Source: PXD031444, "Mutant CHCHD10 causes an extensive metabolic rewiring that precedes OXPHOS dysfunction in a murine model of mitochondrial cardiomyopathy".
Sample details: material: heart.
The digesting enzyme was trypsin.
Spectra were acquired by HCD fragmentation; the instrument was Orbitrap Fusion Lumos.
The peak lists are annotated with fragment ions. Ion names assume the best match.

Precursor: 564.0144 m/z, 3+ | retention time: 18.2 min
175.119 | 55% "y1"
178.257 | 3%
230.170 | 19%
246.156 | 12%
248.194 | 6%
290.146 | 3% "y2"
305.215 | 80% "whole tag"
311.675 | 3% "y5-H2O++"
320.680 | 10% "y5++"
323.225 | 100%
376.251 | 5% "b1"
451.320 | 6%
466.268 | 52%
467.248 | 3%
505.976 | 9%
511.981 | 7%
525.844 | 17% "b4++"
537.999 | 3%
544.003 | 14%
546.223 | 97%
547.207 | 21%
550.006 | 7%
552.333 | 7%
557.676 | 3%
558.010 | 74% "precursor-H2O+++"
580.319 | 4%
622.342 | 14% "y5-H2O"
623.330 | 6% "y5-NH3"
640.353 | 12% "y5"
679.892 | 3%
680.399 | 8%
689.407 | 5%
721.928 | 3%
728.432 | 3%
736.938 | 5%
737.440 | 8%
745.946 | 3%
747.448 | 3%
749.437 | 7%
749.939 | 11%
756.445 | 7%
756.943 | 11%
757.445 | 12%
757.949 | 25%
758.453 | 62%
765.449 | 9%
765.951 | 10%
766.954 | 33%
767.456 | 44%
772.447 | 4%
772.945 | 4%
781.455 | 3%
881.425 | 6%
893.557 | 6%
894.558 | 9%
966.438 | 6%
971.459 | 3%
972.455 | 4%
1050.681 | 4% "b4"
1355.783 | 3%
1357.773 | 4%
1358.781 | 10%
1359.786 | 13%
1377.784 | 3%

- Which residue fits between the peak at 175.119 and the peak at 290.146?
  The spacing comes out at 115.027. That corresponds to aspartate (D), residue mass 115.027.

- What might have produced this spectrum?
  1) [TMTpro]-ALK[TMTpro]EPPRDR (0.99)

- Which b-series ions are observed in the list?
  b1 and b4.

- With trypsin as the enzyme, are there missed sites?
  2 found, after K3 and R7.

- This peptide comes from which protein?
  Large ribosomal subunit protein uL11 (Rpl12, P35979), residues 84 to 92.

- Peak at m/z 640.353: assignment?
  Peak m/z 640.353 -> y5: the last 5 residues (PPRDR), charge 1+.